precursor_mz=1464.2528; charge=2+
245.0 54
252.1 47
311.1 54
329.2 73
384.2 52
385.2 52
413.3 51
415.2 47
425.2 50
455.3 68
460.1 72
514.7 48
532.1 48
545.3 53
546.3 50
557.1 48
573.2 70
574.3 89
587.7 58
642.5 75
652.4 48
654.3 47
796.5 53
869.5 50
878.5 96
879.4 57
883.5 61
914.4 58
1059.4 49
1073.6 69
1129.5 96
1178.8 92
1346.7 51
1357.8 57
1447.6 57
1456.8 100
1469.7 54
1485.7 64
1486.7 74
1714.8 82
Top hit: not identified

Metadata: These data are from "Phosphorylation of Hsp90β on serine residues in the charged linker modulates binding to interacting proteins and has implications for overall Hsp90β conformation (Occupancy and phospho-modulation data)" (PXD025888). Material from Homo sapiens was analysed. Human Hsp90β phosphorylation at two linker serines was measured in cultured cell lines by targeted mass spectrometry, and compared across stresses, drugs and cellular compartments. Wild type and a non-phosphorylatable double alanine mutant were also compared for interacting proteins. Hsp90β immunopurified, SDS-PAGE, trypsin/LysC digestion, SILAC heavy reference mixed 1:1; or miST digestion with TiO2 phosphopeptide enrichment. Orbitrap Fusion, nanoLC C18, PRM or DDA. Which instrument? Orbitrap Fusion. Fragment masses are of low resolution, good to about 0.5 m/z.